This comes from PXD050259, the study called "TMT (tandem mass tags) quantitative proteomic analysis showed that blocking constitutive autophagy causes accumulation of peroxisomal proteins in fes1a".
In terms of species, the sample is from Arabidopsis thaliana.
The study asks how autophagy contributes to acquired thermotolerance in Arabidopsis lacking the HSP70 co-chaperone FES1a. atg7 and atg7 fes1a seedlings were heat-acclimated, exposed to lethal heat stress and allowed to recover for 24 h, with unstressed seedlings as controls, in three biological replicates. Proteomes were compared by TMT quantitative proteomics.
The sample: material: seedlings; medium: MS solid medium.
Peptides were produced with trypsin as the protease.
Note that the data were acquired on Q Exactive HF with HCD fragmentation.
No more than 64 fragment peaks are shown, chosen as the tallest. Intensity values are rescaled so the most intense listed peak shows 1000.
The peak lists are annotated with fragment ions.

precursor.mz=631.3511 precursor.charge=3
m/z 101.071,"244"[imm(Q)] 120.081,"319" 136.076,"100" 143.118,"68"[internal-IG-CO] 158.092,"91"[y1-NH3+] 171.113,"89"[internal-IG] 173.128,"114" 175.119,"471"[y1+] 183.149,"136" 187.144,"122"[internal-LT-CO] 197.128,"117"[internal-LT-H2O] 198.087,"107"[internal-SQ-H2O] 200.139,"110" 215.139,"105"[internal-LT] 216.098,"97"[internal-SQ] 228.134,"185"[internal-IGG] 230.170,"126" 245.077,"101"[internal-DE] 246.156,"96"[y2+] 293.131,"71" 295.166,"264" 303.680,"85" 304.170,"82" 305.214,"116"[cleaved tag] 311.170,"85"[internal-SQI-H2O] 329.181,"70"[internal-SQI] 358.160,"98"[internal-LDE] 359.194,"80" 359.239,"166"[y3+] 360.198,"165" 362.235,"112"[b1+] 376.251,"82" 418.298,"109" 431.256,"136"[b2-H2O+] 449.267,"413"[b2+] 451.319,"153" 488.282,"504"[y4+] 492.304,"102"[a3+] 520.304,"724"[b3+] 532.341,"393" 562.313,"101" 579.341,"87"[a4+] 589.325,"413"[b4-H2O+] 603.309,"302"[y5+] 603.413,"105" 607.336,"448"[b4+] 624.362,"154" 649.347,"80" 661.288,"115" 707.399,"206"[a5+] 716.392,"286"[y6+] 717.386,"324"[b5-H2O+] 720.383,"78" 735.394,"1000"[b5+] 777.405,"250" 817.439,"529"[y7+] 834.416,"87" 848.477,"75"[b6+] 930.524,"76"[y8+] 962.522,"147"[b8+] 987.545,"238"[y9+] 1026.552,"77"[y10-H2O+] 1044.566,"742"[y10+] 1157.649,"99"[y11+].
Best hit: (tmtpro)-GSASQIGGLTLDELAR
Match probability: 99%
Monoisotopic mass: 1891.0335 Da; Error: -1.1 ppm; Explained intensity: 74%; Backbone bonds with an ion: 15 of 15; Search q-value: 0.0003; Measured neutral mass: 1891.031 Da